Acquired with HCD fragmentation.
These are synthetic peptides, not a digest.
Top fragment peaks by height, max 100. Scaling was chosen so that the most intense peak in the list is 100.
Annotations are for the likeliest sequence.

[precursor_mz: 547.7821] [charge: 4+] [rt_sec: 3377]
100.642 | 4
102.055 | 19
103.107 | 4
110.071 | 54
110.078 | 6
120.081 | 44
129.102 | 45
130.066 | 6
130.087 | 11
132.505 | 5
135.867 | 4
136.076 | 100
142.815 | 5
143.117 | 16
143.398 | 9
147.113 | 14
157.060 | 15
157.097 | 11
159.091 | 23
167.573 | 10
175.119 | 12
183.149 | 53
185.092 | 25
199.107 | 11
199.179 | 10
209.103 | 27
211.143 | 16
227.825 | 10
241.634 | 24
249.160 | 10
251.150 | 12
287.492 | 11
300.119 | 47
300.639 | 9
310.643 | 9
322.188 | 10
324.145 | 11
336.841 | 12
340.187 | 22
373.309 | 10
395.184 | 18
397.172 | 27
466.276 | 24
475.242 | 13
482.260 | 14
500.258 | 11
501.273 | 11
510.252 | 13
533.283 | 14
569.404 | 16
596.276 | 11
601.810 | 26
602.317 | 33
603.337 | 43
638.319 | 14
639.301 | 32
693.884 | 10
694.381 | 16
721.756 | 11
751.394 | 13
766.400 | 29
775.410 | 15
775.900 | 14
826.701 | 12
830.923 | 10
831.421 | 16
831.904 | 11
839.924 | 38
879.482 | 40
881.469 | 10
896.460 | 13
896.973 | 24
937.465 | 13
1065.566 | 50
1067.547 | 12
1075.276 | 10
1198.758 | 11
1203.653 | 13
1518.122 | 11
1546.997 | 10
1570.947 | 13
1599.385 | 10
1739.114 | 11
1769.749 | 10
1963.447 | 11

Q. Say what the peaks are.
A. 147.113 -> y1 +K, 466.276 -> y3 +YR, 603.337 -> y4 +H, 766.400 -> y5 +Y, 879.482 -> y6 +L, 1065.566 -> y7 +W, 533.283 -> y7^2, 601.810 -> y8^2 +H, 693.884 -> y10^2 +LA, 775.410 -> y11^2 +Y, 839.924 -> y12^2 +E, 896.460 -> y13^2 +I, 185.092 -> b2 +PS, 300.119 -> b3 +D, 397.172 -> b4 +P, 510.252 -> b5 +I, 639.301 -> b6 +E, 129.102 -> y1-H2O, 130.087 -> y1-NH3, 830.923 -> y12-H2O^2, 831.421 -> y12-NH3^2, 157.097 -> a2, 482.260 -> a5, 183.149 -> int(PI-CO), 209.103 -> int(AH), 211.143 -> int(PI), 322.188 -> int(LAH), 324.145 -> int(HW), 340.187 -> int(PIE), 395.184 -> int(AHW), 102.055 -> E immonium, 110.071 -> H immonium, 136.076 -> Y immonium, 159.091 -> W immonium, 602.317 -> y8^2 isotope, 694.381 -> y10^2 isotope

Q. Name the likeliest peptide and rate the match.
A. PSDPIEYLAHWLYHYRK
ID confidence: very strong